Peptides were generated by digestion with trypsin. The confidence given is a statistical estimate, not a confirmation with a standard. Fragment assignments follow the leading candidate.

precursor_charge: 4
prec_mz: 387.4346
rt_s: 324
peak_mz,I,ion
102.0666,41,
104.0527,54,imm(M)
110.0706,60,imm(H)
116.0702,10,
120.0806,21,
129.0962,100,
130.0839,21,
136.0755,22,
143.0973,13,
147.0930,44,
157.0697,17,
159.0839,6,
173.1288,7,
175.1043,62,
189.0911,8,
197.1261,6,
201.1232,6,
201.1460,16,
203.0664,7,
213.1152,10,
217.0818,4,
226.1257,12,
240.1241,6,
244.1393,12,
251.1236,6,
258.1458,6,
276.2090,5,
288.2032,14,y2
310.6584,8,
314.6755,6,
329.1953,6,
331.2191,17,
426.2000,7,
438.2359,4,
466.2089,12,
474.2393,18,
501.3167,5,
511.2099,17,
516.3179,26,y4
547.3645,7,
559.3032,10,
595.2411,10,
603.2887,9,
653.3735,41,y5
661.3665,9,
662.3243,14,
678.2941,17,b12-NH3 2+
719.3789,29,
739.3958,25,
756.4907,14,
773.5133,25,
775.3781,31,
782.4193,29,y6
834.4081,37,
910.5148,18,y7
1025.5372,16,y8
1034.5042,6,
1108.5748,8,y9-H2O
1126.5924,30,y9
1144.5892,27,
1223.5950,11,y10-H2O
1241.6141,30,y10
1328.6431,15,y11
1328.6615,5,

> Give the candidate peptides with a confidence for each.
{"MSSDTDKEHEVIR": "99%"}

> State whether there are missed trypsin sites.
After K7; 1 in total.

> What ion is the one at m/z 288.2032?
At m/z 288.2032: y2, corresponding to the last 2 residues (IR), charge 1+.

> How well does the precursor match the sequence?
m/z calculated: 387.4346. Resulting error: 0.0 ppm.

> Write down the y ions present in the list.
y2, y4, y5, y6, y7, y8, y9, y10 and y11.